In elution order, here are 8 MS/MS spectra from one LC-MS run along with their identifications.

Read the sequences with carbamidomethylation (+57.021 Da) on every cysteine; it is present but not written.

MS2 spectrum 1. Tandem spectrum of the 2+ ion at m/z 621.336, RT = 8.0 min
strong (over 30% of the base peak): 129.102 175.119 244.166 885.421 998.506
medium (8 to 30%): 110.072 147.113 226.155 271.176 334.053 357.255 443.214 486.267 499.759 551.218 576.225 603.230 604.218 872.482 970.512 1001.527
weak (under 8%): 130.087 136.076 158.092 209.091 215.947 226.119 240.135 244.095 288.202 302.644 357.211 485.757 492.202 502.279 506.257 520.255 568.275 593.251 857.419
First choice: HFRDISELPK
Reliability: fairly high, 90%
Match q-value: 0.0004; From protein: Soluble inorganic pyrophosphatase (LOC100821009, I1ID04); Location: 151-160; Organism: Brachypodium distachyon; Measured neutral mass: 1240.657 Da; Order not shown by the fragments: H1-E7
What each peak is: H immonium at 110.07 | y(1)-H2O at 129.10 | y(1)-NH3 at 130.09 | y(1) at 147.11 | y(2)-H2O at 226.16 | y(2) at 244.17 | b(7)++ at 443.21 | b(8)++ at 499.76 | b(7) at 885.42 | a(8) at 970.51 | b(8) at 998.51

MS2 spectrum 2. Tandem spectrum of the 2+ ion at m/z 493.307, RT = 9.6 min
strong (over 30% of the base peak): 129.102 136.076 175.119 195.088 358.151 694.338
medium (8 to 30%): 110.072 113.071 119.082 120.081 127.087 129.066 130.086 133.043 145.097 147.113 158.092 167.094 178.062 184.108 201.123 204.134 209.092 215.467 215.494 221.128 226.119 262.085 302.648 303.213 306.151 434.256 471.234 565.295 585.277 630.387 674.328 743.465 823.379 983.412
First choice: NKLEQLLK
Reliability: fairly high, 90%
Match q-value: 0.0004; From protein: Sucrose-phosphate synthase (LOC100828234, I1IMD8); Location: 385-392; Organism: Brachypodium distachyon; Measured neutral mass: 984.599 Da; Order not shown by the fragments: N1-K2, E4-L7
What each peak is: y(1)-H2O at 129.10 | y(1)-NH3 at 130.09 | y(1) at 147.11 | b(2)-NH3 at 226.12 | y(5) at 630.39 | y(6) at 743.47

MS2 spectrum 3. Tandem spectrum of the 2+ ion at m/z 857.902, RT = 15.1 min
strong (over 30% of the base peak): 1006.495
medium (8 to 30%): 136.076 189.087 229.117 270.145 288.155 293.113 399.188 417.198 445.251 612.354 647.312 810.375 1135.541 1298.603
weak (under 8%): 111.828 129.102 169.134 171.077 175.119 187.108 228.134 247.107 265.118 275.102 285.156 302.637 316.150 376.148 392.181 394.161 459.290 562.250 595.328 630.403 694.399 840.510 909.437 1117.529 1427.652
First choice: TSVEYEPVYSDAQAR
Reliability: high, 99%
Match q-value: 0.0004; From protein: Aconitase/3-isopropylmalate dehydratase large subunit alpha/beta/alpha domain-containing protein (LOC100844388, I1HWP9); Location: 325-339; Organism: Brachypodium distachyon; Measured neutral mass: 1713.789 Da; Order not shown by the fragments: T1-S2, S10-D11, A12-A14
What each peak is: Y immonium at 136.08 | b(2)-H2O at 171.08 | y(1) at 175.12 | int(SV) at 187.11 | b(2) at 189.09 | int(VE) at 229.12 | int(EY-CO) at 265.12 | b(3)-H2O at 270.15 | int(EY-H2O) at 275.10 | b(3) at 288.16 | int(EY) at 293.11 | int(SVE) at 316.15 | int(VEY) at 392.18 | b(4)-H2O at 399.19 | b(4) at 417.20 | y(4) at 445.25 | b(5)-H2O at 562.25 | y(6) at 647.31 | y(7) at 810.38 | y(8) at 909.44 | y(9) at 1006.50 | y(10)-H2O at 1117.53 | y(10) at 1135.54 | y(11) at 1298.60 | y(12) at 1427.65

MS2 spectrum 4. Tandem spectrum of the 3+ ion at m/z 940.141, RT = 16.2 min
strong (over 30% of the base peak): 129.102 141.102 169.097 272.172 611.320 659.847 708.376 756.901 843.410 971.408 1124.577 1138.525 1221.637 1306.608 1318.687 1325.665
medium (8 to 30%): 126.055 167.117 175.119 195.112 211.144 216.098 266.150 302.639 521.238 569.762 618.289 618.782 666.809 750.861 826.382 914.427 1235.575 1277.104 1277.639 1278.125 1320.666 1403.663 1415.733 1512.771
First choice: APPPPPRDEYGEPPPPPLAPGQGGQSGR
Reliability: fairly high, 90%
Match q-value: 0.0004; From protein: Single-stranded DNA-binding protein WHY1, chloroplastic (LOC100824321, I1H1M7); Location: 66-93; Organism: Brachypodium distachyon; Measured neutral mass: 2817.401 Da; Order not shown by the fragments: A1-P2, P4-E12, P17-A19, P20-G27
What each peak is: a(2) at 141.10 | int(PP-CO) at 167.12 | b(2) at 169.10 | y(1) at 175.12 | int(PP) at 195.11 | int(PL) at 211.14 | int(QS) at 216.10 | b(3) at 266.15 | y(13)++ at 611.32 | y(14)++ at 659.85 | y(15)++ at 708.38 | b(14)++ at 750.86 | y(16)++ at 756.90 | y(9)-NH3 at 826.38 | y(9) at 843.41 | y(12) at 1124.58 | y(13) at 1221.64 | b(12) at 1306.61 | y(14) at 1318.69 | y(26)++ at 1325.67 | b(13) at 1403.66 | y(15) at 1415.73

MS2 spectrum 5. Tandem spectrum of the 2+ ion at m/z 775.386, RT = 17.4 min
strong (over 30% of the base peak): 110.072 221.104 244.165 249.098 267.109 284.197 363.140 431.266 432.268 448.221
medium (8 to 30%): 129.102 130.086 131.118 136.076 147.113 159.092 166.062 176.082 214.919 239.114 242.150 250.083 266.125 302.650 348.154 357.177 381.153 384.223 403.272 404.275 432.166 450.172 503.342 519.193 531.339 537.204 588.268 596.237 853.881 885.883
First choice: LQDIGM[+15.9949]IDTVPGM[+15.9949]K
Reliability: fairly high, 90%
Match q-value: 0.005; From protein: Thiamine thiazole synthase, chloroplastic (LOC100841709, I1GTU4); Location: 245-258; Organism: Brachypodium distachyon; Measured neutral mass: 1548.757 Da; Order not shown by the fragments: L1-Q2, I4-V10, P11-M13
What each peak is: y(1)-H2O at 129.10 | y(1)-NH3 at 130.09 | y(1) at 147.11 | b(2) at 242.15 | b(3) at 357.18 | y(4)-CH4SO at 384.22 | y(4) at 448.22

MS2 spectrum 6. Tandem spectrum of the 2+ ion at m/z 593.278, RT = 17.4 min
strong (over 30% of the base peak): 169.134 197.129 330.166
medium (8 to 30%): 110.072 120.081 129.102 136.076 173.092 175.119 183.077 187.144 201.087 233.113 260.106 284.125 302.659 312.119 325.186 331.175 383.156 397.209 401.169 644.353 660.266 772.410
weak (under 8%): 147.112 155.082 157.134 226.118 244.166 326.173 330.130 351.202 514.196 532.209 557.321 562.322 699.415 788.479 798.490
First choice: EAEAMQPVPVD
Reliability: high, 99%
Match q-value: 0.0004; From protein: Cysteine synthase (LOC100835065, I1IVG1); Location: 368-378; Organism: Brachypodium distachyon; Measured neutral mass: 1184.541 Da; Order not shown by the fragments: E1-A2, P7-V8, V10-D11
What each peak is: a(2) at 173.09 | b(2)-H2O at 183.08 | b(2) at 201.09 | y(2) at 233.11 | b(3)-H2O at 312.12 | int(QPV) at 325.19 | b(3) at 330.13 | y(3) at 330.17 | b(4)-H2O at 383.16 | b(4) at 401.17 | b(5)-H2O at 514.20 | b(5) at 532.21 | b(6) at 660.27

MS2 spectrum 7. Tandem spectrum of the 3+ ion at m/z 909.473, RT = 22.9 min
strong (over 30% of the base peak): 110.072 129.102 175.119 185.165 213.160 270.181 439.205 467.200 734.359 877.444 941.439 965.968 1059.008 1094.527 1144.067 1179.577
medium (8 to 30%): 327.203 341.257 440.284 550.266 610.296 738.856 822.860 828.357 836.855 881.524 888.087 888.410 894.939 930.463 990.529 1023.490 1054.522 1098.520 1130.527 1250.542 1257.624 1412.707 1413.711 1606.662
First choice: LVGVAVAADAASSGSPAPVSEYMRPAPR
Reliability: fairly high, 90%
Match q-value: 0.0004; From protein: Inosine-5'-monophosphate dehydrogenase (LOC100827925, I1GMN6); Location: 145-172; Organism: Brachypodium distachyon; Measured neutral mass: 2725.397 Da; Order not shown by the fragments: L1-V2, S12-R24, P25-P27
What each peak is: y(1) at 175.12 | a(2) at 185.17 | b(2) at 213.16 | b(3) at 270.18 | int(VGVA) at 327.20 | b(5) at 440.28 | y(17)++ at 894.94 | y(18)++ at 930.46 | y(19)++ at 965.97 | y(20)++ at 1023.49 | y(21)++ at 1059.01 | y(22)++ at 1094.53 | b(24)++ at 1144.07 | y(24)++ at 1179.58 | y(26)++ at 1257.62
Likely interfering peptide: ANSGHPGLPMGCAPMGHILYDEVM[+15.9949]R, 3+, precursor 909.42. Ions: b(5) at 467.20 | y(4) at 550.27 | b(8) at 734.36 | y(6) at 828.36 | y(7) at 941.44 | y(8) at 1054.52 | b(13) at 1250.54

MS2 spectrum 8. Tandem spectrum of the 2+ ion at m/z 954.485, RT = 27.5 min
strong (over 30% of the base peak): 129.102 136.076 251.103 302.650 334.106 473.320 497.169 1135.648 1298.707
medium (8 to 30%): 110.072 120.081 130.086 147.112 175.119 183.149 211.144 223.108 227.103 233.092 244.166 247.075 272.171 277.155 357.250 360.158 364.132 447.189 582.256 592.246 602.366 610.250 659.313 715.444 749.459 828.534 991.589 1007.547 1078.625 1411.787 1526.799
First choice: YSMDLYGSYIIEGLRK
Reliability: high, 99%
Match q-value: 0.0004; From protein: Soluble inorganic pyrophosphatase (LOC100821009, I1ID04); Location: 198-213; Organism: Brachypodium distachyon; Measured neutral mass: 1906.955 Da; Order not shown by the fragments: Y1-S2, G13-R15
What each peak is: y(1)-H2O at 129.10 | y(1)-NH3 at 130.09 | Y immonium at 136.08 | y(1) at 147.11 | a(2) at 223.11 | b(2)-H2O at 233.09 | int(MD) at 247.08 | b(2) at 251.10 | int(LY) at 277.16 | int(SMD) at 334.11 | int(MDL) at 360.16 | b(3)-H2O at 364.13 | int(SMDL) at 447.19 | y(4) at 473.32 | b(4) at 497.17 | a(5) at 582.26 | b(5)-H2O at 592.25 | y(5) at 602.37 | b(5) at 610.25 | y(6) at 715.44 | y(7) at 828.53 | y(8) at 991.59 | y(9) at 1078.63 | y(10) at 1135.65 | y(11) at 1298.71 | y(12) at 1411.79 | y(13) at 1526.80

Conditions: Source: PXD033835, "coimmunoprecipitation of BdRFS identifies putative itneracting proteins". Source species: Brachypodium distachyon. Conditions of this sample: material: leaf; health: healthy; extract: co-immunoprecipitation eluate, in-gel trypsin digest. Proteolysis was carried out with trypsin. The spectra come from Q Exactive HF, and fragmentation was by HCD.